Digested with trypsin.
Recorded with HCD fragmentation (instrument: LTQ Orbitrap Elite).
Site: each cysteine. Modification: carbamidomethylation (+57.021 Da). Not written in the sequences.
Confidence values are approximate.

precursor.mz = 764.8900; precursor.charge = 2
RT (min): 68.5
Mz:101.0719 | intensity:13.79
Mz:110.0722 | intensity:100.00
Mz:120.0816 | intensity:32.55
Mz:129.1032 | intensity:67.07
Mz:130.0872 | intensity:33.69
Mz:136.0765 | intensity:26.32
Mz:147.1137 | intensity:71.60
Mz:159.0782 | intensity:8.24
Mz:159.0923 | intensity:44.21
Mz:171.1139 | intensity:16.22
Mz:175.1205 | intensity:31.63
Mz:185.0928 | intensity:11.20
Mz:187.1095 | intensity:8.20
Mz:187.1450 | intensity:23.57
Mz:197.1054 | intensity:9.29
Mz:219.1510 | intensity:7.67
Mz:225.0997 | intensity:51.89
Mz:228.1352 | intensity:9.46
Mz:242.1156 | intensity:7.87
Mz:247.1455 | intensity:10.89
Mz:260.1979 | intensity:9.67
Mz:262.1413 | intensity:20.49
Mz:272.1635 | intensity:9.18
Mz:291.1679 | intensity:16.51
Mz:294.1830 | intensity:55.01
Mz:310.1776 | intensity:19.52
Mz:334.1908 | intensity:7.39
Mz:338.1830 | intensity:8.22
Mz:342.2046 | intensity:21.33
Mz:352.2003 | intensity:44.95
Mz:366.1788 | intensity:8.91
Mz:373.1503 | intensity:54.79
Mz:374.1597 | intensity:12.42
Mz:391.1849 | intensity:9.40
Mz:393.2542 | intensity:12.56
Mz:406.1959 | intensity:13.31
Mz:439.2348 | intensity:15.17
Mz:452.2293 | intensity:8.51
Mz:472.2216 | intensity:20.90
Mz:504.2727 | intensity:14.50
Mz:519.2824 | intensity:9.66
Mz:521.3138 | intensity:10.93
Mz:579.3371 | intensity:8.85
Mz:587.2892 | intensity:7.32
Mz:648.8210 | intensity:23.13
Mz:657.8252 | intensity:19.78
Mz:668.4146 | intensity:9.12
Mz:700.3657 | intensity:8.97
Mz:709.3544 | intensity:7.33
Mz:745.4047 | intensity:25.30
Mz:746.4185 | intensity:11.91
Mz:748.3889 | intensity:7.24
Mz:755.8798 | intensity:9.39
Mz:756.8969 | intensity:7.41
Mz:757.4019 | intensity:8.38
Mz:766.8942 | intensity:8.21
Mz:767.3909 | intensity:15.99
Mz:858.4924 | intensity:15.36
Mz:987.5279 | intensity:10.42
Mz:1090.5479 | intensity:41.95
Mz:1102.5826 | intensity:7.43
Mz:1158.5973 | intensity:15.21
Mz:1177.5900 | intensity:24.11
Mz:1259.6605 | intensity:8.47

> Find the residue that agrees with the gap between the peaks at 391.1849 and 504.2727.
They sit 113.0878 apart, and that matches leucine or isoleucine (L/I) (residue mass 113.0841).

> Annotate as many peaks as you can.
y1+ +K at 147.1137 | y2+ +D at 262.1413 | y3+ +E at 391.1849 | y4+ +I at 504.2727 | y10+ at 1090.5479 | y11+ +S at 1177.5900 | y12++ +H at 657.8252 | b3+ +TIH at 352.2003 | b4+ +S at 439.2348 | y1-H2O+ at 129.1032 | y1-NH3+ at 130.0872 | y3-NH3+ at 374.1597 | y12-H2O++ at 648.8210 | b3-H2O+ at 334.1908 | a2+ at 187.1450 | p-H2O++ at 755.8798 | internal-IHS at 338.1830 | internal-PTMSGL at 587.2892 | immonium H at 110.0722

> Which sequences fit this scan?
{"TIHSPTMSGLIEDK": "99%"}

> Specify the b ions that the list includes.
b3 and b4.